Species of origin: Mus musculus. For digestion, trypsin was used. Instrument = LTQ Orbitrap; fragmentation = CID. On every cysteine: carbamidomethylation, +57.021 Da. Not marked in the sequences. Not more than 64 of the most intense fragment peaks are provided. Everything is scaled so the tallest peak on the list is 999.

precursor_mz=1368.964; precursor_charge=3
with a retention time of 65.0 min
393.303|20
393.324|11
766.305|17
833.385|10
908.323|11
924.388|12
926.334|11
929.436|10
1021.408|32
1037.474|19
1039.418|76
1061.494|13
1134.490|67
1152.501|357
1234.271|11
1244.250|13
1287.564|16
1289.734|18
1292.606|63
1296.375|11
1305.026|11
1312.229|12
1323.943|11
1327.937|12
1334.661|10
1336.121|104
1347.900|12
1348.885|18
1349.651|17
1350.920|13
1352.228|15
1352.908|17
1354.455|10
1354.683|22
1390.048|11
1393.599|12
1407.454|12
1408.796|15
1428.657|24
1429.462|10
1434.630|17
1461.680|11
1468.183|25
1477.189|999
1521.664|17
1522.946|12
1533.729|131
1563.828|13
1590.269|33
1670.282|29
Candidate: DCVYDLCLLPGQSGPLCDALAAYAAACQAAGGTVHPWR
Probability correct: 60%
Peak labels: 929.436 y18++ | 1292.606 y25++ | 1336.121 y26++ | 1428.657 y28++ | 1477.189 y29++ | 1533.729 y30++ | 1590.269 y31++ | 1670.282 y32++ | 1244.250 y35+++ | 766.305 b6+ | 926.334 b7+ | 1039.418 b8+ | 1152.501 b9+ | 1434.630 b12+ | 1521.664 b13+ | 1468.183 y29-H2O++ | 908.323 b7-H2O+ | 1021.408 b8-H2O+ | 1134.490 b9-H2O+